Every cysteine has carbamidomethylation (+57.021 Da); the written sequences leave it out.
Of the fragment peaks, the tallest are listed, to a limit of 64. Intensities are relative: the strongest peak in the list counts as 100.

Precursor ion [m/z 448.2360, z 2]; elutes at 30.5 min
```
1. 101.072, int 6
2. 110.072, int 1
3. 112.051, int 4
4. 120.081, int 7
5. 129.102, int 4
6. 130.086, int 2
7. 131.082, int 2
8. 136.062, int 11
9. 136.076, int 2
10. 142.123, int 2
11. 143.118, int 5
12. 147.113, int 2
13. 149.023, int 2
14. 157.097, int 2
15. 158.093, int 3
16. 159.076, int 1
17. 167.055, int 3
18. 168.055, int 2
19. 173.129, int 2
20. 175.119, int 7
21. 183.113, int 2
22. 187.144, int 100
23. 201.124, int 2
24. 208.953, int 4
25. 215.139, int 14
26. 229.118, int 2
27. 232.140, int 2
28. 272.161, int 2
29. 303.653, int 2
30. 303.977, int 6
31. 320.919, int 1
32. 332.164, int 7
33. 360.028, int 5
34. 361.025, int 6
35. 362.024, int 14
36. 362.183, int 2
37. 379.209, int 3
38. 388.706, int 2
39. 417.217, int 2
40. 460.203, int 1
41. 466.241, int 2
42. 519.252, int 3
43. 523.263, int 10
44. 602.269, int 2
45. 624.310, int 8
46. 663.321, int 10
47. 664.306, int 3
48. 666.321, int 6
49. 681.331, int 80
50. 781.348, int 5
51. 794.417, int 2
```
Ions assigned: 175.12 -> y1; 232.14 -> y2; 379.21 -> y3; 466.24 -> y4; 523.26 -> y5; 624.31 -> y6; 681.33 -> y7; 794.42 -> y8; 215.14 -> b2; 272.16 -> b3; 158.09 -> y1-NH3; 362.18 -> y3-NH3; 303.65 -> y6-H2O(2+); 663.32 -> y7-H2O; 664.31 -> y7-NH3; 332.16 -> y7-H2O(2+); 388.71 -> y8-H2O(2+); 187.14 -> a2; 131.08 -> internal GT-CO; 159.08 -> internal GT; 120.08 -> immonium F
Peptide: TLGTGSFGR (high)
Theoretical neutral mass: 894.4559 Da
Precursor mass error: +1.7 ppm
Intensity explained: 71%
Bond coverage: 8 of 8
Residues whose order the peaks leave open: none

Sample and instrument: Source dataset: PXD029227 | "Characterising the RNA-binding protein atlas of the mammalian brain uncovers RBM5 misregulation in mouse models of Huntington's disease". Sample organism: Mus musculus. Sample details: material: brain hemisphere dissociated cells; genotype: wild type (R6/2 littermate); treatment: not cross-linked; extract: oligo(dT) pull-down of RNA-bound peptides; method: Q Exactive HF, C18 nanoLC, DDA. Protease used: trypsin. Fragmentation = HCD.